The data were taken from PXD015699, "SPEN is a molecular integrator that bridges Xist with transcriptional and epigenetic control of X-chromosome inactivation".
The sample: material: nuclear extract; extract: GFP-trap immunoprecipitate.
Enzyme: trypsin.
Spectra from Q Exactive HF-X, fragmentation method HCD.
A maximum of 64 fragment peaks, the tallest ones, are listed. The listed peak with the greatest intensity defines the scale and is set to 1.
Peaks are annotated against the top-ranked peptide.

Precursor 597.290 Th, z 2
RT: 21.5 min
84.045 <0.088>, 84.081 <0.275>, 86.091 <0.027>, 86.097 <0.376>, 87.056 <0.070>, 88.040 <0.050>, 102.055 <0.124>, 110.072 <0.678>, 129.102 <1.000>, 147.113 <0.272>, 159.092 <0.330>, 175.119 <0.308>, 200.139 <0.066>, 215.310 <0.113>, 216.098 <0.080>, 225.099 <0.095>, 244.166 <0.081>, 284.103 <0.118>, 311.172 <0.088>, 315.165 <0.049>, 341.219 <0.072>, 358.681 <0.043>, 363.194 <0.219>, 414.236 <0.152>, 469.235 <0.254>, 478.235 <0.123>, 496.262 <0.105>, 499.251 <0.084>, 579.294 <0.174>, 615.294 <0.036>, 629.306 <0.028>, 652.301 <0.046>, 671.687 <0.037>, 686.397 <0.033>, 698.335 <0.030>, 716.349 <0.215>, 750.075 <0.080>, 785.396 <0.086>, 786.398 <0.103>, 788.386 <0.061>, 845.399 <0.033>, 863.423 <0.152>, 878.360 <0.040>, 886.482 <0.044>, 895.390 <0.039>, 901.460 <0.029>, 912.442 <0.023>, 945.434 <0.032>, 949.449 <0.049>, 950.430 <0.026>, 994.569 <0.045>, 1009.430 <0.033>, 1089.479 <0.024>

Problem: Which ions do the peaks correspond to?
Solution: [(175.119, "y1"), (579.294, "y5"), (358.681, "y6 2+"), (863.423, "y7"), (496.262, "y8 2+"), (478.235, "b4"), (615.294, "b5"), (716.349, "b6"), (698.335, "b6-H2O"), (84.081, "imm(K-NH3)"), (88.040, "imm(D)"), (110.072, "imm(H)")]

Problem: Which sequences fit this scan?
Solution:
1) SDKFHTMATR [99%]

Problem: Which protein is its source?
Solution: Signal-induced proliferation-associated 1-like protein 3 (Sipa1l3, G3X9J0), residues 804 to 813.